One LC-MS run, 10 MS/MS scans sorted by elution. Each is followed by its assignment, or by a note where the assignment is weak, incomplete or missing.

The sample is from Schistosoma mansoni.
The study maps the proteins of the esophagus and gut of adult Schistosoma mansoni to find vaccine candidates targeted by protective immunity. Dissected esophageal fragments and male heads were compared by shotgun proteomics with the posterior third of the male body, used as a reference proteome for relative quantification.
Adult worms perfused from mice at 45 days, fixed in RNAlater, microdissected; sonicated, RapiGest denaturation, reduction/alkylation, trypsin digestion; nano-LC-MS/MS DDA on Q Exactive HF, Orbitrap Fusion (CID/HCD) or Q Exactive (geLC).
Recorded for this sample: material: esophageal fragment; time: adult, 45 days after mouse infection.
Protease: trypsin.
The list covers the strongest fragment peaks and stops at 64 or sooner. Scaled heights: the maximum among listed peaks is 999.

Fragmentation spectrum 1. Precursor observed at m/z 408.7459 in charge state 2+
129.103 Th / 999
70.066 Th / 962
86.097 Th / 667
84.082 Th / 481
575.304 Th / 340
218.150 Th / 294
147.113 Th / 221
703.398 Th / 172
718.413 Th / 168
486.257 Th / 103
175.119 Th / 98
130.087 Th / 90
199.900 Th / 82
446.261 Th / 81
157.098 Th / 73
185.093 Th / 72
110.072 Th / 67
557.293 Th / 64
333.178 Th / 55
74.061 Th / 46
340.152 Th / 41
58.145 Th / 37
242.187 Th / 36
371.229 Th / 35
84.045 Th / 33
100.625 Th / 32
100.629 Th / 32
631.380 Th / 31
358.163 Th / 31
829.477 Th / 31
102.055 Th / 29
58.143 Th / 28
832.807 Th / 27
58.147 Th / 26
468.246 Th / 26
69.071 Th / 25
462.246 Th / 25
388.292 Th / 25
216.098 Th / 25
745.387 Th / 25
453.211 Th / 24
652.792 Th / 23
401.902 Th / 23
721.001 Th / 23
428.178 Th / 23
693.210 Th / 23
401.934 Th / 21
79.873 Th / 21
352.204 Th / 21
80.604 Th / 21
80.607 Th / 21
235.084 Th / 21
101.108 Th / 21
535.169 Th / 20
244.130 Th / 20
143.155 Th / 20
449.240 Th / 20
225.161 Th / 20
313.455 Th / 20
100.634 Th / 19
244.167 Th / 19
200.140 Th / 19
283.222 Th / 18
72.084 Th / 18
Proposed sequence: IKELDAK
Confidence: probable
Bonds covered: 6 of 6
Fragment assignments:
imm(E-H2O): 84.045
imm(K-NH3): 84.082
imm(L/I): 86.097
imm(K): 101.108
imm(E): 102.055
y(1)-H2O: 129.103
y(1)-NH3: 130.087
y(1): 147.113
y(2)-H2O: 200.140
y(2): 218.150
b(2)-NH3: 225.161
b(2): 242.187
y(3): 333.178
int ELD-H2O: 340.152
y(6)++: 352.204
int ELD: 358.163
b(3): 371.229
y(4): 446.261
int KELD: 486.257
y(5)-H2O: 557.293
y(5): 575.304
y(6): 703.398

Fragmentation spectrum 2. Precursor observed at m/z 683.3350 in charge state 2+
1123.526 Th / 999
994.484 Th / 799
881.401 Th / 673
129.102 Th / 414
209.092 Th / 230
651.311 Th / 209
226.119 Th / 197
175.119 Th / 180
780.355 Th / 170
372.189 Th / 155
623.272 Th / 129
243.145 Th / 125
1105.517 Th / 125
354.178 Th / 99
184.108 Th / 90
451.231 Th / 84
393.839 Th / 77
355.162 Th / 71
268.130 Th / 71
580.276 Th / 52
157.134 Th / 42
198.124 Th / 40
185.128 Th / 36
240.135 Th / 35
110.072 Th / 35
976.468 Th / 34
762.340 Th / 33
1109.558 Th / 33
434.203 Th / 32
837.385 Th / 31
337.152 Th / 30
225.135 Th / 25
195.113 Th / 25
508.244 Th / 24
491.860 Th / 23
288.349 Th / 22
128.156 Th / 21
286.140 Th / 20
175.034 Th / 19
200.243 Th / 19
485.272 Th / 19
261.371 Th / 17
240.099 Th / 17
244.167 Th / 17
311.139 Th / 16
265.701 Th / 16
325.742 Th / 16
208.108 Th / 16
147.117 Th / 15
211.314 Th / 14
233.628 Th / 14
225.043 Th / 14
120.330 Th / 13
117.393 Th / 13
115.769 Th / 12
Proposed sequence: NKELTEAEFER
Confidence: secure
Bonds covered: 8 of 10; Taxon: Schistosoma mansoni
Fragment assignments:
y(1): 175.119
b(2)-H2O: 225.135
b(2)-NH3: 226.119
b(2): 243.145
b(3)-H2O: 354.178
b(3)-NH3: 355.162
b(3): 372.189
y(3)-NH3: 434.203
y(3): 451.231
b(4): 485.272
y(4): 580.276
y(5): 651.311
y(6)-H2O: 762.340
y(6): 780.355
y(7): 881.401
y(8)-H2O: 976.468
y(8): 994.484
y(9)-H2O: 1105.517
y(9): 1123.526

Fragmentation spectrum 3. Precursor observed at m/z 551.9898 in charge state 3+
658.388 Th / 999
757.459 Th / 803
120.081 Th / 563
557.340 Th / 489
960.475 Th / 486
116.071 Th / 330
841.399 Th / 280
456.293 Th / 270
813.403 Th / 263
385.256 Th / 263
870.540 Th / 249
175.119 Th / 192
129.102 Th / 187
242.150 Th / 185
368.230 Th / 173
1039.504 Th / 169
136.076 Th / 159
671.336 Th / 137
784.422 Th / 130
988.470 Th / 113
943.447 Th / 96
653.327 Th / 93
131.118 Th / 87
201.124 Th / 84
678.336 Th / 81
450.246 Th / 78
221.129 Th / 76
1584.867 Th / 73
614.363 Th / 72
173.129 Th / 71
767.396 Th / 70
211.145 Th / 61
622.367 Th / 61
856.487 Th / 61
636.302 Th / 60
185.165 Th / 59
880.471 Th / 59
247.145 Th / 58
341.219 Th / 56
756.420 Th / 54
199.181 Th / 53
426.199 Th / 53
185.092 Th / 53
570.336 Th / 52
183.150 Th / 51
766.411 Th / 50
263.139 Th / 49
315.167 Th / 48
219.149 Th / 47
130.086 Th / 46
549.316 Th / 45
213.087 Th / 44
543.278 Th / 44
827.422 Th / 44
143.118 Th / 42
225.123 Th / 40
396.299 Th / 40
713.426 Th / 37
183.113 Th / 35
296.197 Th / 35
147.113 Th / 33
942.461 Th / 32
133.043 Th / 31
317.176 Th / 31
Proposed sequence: unassigned

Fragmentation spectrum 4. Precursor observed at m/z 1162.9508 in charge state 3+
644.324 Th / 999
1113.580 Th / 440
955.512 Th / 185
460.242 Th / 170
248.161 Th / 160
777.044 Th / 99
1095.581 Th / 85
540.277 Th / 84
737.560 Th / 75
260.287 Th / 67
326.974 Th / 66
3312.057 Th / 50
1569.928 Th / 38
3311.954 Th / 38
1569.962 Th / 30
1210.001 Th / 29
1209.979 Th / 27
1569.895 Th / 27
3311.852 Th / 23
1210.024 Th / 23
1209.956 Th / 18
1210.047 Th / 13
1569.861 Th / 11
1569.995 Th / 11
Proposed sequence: SNPTVNGAPNLNTGLLSANQIALLGTPTIPSPDTK
Confidence: uncertain
Fragment assignments:
y(2): 248.161
y(4): 460.242
int PNLNT: 540.277
y(6): 644.324
y(9): 955.512
y(11): 1113.580

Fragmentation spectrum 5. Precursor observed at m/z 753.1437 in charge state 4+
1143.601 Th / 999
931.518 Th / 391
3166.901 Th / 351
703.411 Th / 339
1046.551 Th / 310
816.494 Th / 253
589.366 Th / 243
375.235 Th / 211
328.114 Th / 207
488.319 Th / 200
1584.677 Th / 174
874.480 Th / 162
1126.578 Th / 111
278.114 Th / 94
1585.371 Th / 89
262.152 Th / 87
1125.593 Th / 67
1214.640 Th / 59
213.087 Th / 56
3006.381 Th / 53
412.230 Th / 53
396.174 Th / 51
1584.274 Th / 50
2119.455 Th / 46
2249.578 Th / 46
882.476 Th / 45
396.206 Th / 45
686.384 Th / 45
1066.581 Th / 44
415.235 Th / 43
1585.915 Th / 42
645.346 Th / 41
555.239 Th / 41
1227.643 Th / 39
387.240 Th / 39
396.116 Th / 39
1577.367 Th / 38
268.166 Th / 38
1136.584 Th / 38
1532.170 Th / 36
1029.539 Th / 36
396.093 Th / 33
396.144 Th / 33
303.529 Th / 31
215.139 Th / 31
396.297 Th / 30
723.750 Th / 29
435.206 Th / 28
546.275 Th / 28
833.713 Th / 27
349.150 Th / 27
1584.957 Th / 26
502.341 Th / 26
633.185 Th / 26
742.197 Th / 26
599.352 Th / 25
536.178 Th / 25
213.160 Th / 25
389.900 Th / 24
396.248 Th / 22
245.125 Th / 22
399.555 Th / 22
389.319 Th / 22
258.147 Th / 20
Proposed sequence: KKVGADFQPIGFMVYNAPDDLNTLLSR
Confidence: probable
Bonds covered: 12 of 26
Fragment assignments:
int PD: 213.087
int TL: 215.139
y(2)-NH3: 245.125
y(2): 262.152
int PIG: 268.166
int YN: 278.114
int PDD: 328.114
int YNA: 349.150
y(3): 375.235
int PIGF: 415.235
int GFMV: 435.206
y(4): 488.319
int PIGFM: 546.275
int PDDLN: 555.239
y(5): 589.366
b(6): 599.352
int PIGFMV: 645.346
y(6)-NH3: 686.384
y(6): 703.411
y(7): 816.494
b(8): 874.480
y(8): 931.518
y(9): 1046.551
y(10)-H2O: 1125.593
y(10)-NH3: 1126.578
y(10): 1143.601
y(11): 1214.640

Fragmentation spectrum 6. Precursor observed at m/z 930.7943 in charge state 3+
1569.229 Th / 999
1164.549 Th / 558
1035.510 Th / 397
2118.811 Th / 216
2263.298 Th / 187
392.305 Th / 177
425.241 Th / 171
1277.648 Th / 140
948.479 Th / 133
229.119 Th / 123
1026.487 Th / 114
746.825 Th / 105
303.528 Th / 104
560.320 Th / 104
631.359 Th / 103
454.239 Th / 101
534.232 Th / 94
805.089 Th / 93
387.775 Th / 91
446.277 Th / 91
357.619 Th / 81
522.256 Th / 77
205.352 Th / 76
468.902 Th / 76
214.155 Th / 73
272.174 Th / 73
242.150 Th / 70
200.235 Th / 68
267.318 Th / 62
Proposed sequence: QLDLSYQYNQFLIESSETANWIK
Confidence: probable
Bonds covered: 8 of 22; Taxon: Schistosoma mansoni
Fragment assignments:
a(2): 214.155
b(2): 242.150
y(3): 446.277
int QYNQ: 534.232
y(4): 560.320
y(5): 631.359
y(8): 948.479
y(9): 1035.510
y(10): 1164.549
y(11): 1277.648

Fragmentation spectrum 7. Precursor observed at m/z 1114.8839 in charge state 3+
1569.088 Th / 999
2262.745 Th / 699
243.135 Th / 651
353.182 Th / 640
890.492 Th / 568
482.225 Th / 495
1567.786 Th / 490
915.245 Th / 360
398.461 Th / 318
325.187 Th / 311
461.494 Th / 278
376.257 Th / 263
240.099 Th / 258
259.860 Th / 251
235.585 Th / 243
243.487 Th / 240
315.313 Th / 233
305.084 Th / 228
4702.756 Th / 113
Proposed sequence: (-17.03)-QQLESELEEVVDRLEEQDGATAAQSDLTKK
Confidence: uncertain
Fragment assignments:
b(2): 240.099
a(3): 325.187
b(3): 353.182
y(3): 376.257
b(4): 482.225
y(8): 890.492

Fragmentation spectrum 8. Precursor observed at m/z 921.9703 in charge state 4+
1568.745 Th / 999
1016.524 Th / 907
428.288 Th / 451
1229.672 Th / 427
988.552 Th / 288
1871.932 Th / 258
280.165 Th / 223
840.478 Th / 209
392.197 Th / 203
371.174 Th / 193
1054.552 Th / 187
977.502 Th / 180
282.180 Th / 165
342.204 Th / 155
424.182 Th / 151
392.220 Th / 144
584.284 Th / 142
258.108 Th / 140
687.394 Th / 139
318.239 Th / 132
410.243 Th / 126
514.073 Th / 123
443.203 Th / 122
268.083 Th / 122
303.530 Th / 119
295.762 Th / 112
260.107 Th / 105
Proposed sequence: LLDKLAGEFLEPLC(+57.02)VNPTFLTC(+57.02)HPC(+57.02)IMSPLAK
Confidence: uncertain
Fragment assignments:
int AGE: 258.108
int PLA: 282.180
b(3): 342.204
int PLC(+57.02): 371.174
y(4): 428.288
int PLC(+57.02)VN: 584.284
b(8): 840.478
y(9): 1016.524
b(11): 1229.672

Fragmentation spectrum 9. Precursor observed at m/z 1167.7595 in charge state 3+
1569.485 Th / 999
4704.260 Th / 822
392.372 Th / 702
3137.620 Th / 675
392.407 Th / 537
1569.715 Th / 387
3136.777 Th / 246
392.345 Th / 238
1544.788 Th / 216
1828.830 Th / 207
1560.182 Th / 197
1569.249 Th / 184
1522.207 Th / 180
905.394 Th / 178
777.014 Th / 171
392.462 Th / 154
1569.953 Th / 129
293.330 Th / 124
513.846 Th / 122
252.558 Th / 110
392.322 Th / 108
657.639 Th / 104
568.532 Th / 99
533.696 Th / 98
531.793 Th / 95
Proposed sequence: no peptide assigned

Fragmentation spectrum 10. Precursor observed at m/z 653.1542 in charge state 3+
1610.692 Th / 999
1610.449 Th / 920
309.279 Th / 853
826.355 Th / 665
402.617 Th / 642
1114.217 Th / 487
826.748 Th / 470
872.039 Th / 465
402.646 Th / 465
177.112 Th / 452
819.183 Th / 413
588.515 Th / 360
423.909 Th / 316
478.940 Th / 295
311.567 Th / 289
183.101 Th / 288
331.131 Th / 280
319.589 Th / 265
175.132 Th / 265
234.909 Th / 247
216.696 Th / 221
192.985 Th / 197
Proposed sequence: unassigned